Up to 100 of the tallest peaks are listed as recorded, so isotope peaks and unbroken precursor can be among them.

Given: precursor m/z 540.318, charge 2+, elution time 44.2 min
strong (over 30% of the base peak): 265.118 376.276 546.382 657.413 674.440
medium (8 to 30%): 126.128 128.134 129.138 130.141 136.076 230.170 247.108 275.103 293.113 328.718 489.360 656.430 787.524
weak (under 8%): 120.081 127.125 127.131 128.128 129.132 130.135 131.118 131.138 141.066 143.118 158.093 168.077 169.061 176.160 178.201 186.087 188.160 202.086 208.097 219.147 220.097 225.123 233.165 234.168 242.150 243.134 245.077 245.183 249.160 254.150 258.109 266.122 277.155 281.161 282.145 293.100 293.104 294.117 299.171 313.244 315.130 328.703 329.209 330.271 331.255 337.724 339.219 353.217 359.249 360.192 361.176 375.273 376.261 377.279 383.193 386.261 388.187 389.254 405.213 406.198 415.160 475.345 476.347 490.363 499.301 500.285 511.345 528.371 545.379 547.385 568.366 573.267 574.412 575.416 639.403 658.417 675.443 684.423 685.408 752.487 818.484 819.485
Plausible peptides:
#1 EYIQGLK[TMT6plex] - 0.99
Modified residues: a TMT 6/10/11-plex tag on K7
Elemental formula: C47[13C]4H83N10[15N]O14
Bonds covered: 5 of 6
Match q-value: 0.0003
From protein: All-trans-retinol 13,14-reductase (Retsat, Q64FW2)
Residues: 174-180
Order not shown by the fragments: E1-Y2
Annotated peaks: 126.128 [reporter ion], 127.125 [reporter ion], 127.131 [reporter ion], 128.128 [reporter ion], 128.134 [reporter ion], 129.132 [reporter ion], 129.138 [reporter ion], 130.135 [reporter ion], 130.141 [reporter ion], 131.138 [reporter ion], 136.076 [imm. Y], 158.093 [internal QG-CO], 186.087 [internal QG], 230.170 [whole tag], 242.150 [internal IQ], 249.160 [internal YI-CO], 265.118 [a2], 266.122 [a2 iso1], 275.103 [b2-H2O], 277.155 [internal YI], 293.113 [b2], 294.117 [b2 iso1], 299.171 [internal IQG], 329.209 [y4-NH3 2+], 337.724 [y4 2+], 359.249 [y1-NH3], 376.276 [y1], 377.279 [y1 iso1], 388.187 [b3-H2O], 405.213 [internal YIQ], 406.198 [b3], 489.360 [y2], 490.363 [y2 iso1], 528.371 [y3-H2O], 546.382 [y3], 547.385 [y3 iso1], 573.267 [b5-H2O], 656.430 [y4-H2O], 657.413 [y4-NH3], 658.417 [y4-NH3 iso1], 674.440 [y4], 675.443 [y4 iso1], 787.524 [y5]

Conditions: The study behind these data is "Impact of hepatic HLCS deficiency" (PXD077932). Sample organism: Mus musculus. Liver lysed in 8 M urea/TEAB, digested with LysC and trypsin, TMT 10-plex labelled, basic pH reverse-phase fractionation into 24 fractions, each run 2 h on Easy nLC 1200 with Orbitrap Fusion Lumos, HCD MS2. Conditions of this sample: run type: fraction series; material: liver; genotype: Hlcs floxed; time: 24 h fasted; tmt mix: eGFP-injected control and iCre-injected Hlcs liver knockout; fraction: 17. Digestion of the proteins employed trypsin. Data were collected with HCD fragmentation on Orbitrap Fusion Lumos.